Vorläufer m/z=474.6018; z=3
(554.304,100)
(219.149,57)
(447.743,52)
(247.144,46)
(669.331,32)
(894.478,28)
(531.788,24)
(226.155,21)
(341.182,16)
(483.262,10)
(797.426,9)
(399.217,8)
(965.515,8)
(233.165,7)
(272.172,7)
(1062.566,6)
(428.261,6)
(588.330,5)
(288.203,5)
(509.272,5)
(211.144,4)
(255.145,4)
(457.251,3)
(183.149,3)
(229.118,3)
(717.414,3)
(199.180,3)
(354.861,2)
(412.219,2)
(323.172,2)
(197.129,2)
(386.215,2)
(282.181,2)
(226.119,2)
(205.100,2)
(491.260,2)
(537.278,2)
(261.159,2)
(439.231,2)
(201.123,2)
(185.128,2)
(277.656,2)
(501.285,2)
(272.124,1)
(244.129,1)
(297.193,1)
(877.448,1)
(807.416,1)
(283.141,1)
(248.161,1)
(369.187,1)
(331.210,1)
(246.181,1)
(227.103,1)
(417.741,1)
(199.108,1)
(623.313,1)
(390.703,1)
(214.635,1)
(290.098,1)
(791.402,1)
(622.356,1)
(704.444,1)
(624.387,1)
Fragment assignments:
272.172  y2
386.215  y3
457.251  y4
554.304  y5
277.656  y5²⁺
669.331  y6
797.426  y7
399.217  y7²⁺
894.478  y8
447.743  y8²⁺
965.515  y9
483.262  y9²⁺
1062.566  y10
531.788  y10²⁺
354.861  y10³⁺
588.330  y11²⁺
247.144  b2
255.145  y2-NH3
369.187  y3-NH3
537.278  y5-NH3
390.703  y7-NH3²⁺
877.448  y8-NH3
439.231  y8-NH3²⁺
219.149  a2
183.149  IP-CO internal
211.144  IP internal
226.155  PK internal
233.165  FI-CO internal
244.129  KD internal
261.159  FI internal
282.181  IPA internal
283.141  PAN internal
297.193  APK internal
341.182  PKD internal
412.219  APKD internal
509.272  PAPKD internal
623.313  PKDPAN internal
Candidates:
- VFIPAPKDPANPR, probability 99%
PTMs: none
Formula: C66H104N18O17
Mass error: +0.6 ppm
Intensity explained: 90%
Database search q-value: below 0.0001
Protein's organism: Chlorobaculum tepidum
Residues the ladder does not order: V1-F2, P12-R13

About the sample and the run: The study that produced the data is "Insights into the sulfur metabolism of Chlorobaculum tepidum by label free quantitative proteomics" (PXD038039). Taxon: Chlorobaculum tepidum TLS. Recorded for this sample: material: whole cell lysate; time: 40 hours post incubation. The enzyme used for digestion was trypsin. Which fragmentation method? HCD.